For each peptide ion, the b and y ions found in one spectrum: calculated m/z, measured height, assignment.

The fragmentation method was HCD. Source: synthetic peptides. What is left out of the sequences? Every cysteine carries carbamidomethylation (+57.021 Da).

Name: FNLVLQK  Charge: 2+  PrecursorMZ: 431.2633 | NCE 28
mz 147.113 abund 2710 <y1>;
mz 244.166 abund 255 <y4 2+>;
mz 262.119 abund 9038 <b2>;
mz 275.171 abund 2505 <y2>;
mz 300.708 abund 258 <y5 2+>;
mz 375.203 abund 1952 <b3>;
mz 388.255 abund 6855 <y3>;
mz 474.271 abund 498 <b4>;
mz 487.324 abund 6211 <y4>;
mz 600.408 abund 10000 <y5>;
mz 714.451 abund 6729 <y6>

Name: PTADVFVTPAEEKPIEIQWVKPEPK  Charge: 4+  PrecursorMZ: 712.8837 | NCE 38
mz 147.113 abund 1671 <y1>;
mz 187.108 abund 1709 <y3 2+>;
mz 199.108 abund 3503 <b2>;
mz 244.166 abund 10000 <y2>;
mz 270.145 abund 1702 <b3>;
mz 385.172 abund 8052 <b4>;
mz 442.255 abund 307 <y7 2+>;
mz 470.261 abund 5889 <y4>;
mz 484.240 abund 4534 <b5>;
mz 598.356 abund 3196 <y5>;
mz 631.309 abund 4438 <b6>;
mz 673.370 abund 636 <y17 3+>;
mz 697.424 abund 1858 <y6>;
mz 730.377 abund 1260 <b7>;
mz 732.417 abund 858 <y12 2+>;
mz 796.464 abund 850 <y13 2+>;
mz 831.425 abund 784 <b8>;
mz 883.504 abund 2218 <y7>;
mz 925.507 abund 378 <y15 2+>;
mz 1009.552 abund 1001 <y17 2+>;
mz 1011.562 abund 802 <y8>;
mz 1060.075 abund 479 <y18 2+>;
mz 1124.646 abund 650 <y9>;
mz 1253.689 abund 754 <y10>;
mz 1463.826 abund 2671 <y12>

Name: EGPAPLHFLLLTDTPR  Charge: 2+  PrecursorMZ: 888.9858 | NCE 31
mz 175.119 abund 1008 <y1>;
mz 187.071 abund 295 <b2>;
mz 272.172 abund 1244 <y2>;
mz 284.124 abund 2274 <b3>;
mz 355.161 abund 1030 <b4>;
mz 373.219 abund 6909 <y3>;
mz 452.214 abund 784 <b5>;
mz 488.246 abund 737 <y4>;
mz 565.298 abund 692 <b6>;
mz 589.294 abund 2317 <y5>;
mz 606.840 abund 4487 <y10 2+>;
mz 663.382 abund 477 <y11 2+>;
mz 702.357 abund 8369 <b7>;
mz 711.909 abund 8398 <y12 2+>;
mz 747.427 abund 265 <y13 2+>;
mz 795.954 abund 2678 <y14 2+>;
mz 815.462 abund 4287 <y7>;
mz 824.464 abund 4465 <y15 2+>;
mz 849.425 abund 1355 <b8>;
mz 928.546 abund 6250 <y8>;
mz 962.509 abund 1031 <b9>;
mz 1075.594 abund 10000 <b10>;
mz 1075.615 abund 10000 <y9>;
mz 1188.678 abund 444 <b11>;
mz 1212.674 abund 6196 <y10>;
mz 1325.758 abund 1307 <y11>;
mz 1404.752 abund 1351 <b13>;
mz 1422.810 abund 6553 <y12>;
mz 1493.848 abund 623 <y13>

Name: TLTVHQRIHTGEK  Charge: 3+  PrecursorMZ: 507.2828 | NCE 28
mz 147.113 abund 434 <y1>;
mz 215.139 abund 1687 <b2>;
mz 316.187 abund 292 <b3>;
mz 333.177 abund 151 <y3>;
mz 418.741 abund 66 <b7 2+>;
mz 420.738 abund 114 <y7 2+>;
mz 434.225 abund 357 <y4>;
mz 484.767 abund 497 <y8 2+>;
mz 543.812 abund 83 <b9 2+>;
mz 552.314 abund 69 <b5>;
mz 553.297 abund 1957 <y9 2+>;
mz 571.283 abund 220 <y5>;
mz 602.831 abund 1312 <y10 2+>;
mz 622.847 abund 103 <b11 2+>;
mz 653.355 abund 10000 <y11 2+>;
mz 684.367 abund 56 <y6>;
mz 687.368 abund 503 <b12 2+>;
mz 709.897 abund 526 <y12 2+>;
mz 968.527 abund 105 <y8>;
mz 1105.586 abund 61 <y9>

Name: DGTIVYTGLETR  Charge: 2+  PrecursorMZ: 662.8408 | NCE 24
mz 173.056 abund 171 <b2>;
mz 175.119 abund 177 <y1>;
mz 274.103 abund 5000 <b3>;
mz 276.167 abund 780 <y2>;
mz 387.187 abund 3833 <b4>;
mz 405.209 abund 690 <y3>;
mz 420.217 abund 158 <y7 2+>;
mz 469.751 abund 121 <y8 2+>;
mz 486.256 abund 2460 <b5>;
mz 518.293 abund 459 <y4>;
mz 526.293 abund 539 <y9 2+>;
mz 575.315 abund 2974 <y5>;
mz 576.817 abund 99 <y10 2+>;
mz 649.319 abund 427 <b6>;
mz 676.362 abund 3889 <y6>;
mz 750.367 abund 277 <b7>;
mz 807.388 abund 77 <b8>;
mz 839.426 abund 10000 <y7>;
mz 920.472 abund 263 <b9>;
mz 938.494 abund 7485 <y8>;
mz 1049.515 abund 41 <b10>;
mz 1051.578 abund 1100 <y9>;
mz 1150.563 abund 15 <b11>;
mz 1152.626 abund 30 <y10>

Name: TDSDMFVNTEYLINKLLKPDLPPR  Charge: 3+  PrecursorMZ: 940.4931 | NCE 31
mz 175.119 abund 2009 <y1>;
mz 217.082 abund 7119 <b2>;
mz 304.114 abund 1482 <b3>;
mz 369.224 abund 3157 <y3>;
mz 419.141 abund 7588 <b4>;
mz 482.309 abund 10000 <y4>;
mz 550.181 abund 2874 <b5>;
mz 694.388 abund 8594 <y6>;
mz 697.250 abund 3599 <b6>;
mz 796.318 abund 1696 <b7>;
mz 822.483 abund 2920 <y7>;
mz 840.514 abund 2399 <y14 2+>;
mz 905.035 abund 1252 <y15 2+>;
mz 955.559 abund 2561 <y16 2+>;
mz 1012.581 abund 8569 <y17 2+>;
mz 1048.651 abund 2430 <y9>;
mz 1062.115 abund 5708 <y18 2+>;
mz 1290.789 abund 1603 <y11>

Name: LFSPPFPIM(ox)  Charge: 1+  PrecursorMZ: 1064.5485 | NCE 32
mz 166.053 abund 1510 <y1>;
mz 261.160 abund 171 <b2>;
mz 279.137 abund 635 <y2>;
mz 348.192 abund 249 <b3>;
mz 376.190 abund 8115 <y3>;
mz 445.245 abund 210 <b4>;
mz 523.258 abund 773 <y4>;
mz 542.297 abund 492 <b5>;
mz 620.311 abund 1401 <y5>;
mz 689.366 abund 992 <b6>;
mz 717.364 abund 10000 <y6>;
mz 804.396 abund 728 <y7>;
mz 899.503 abund 221 <b8>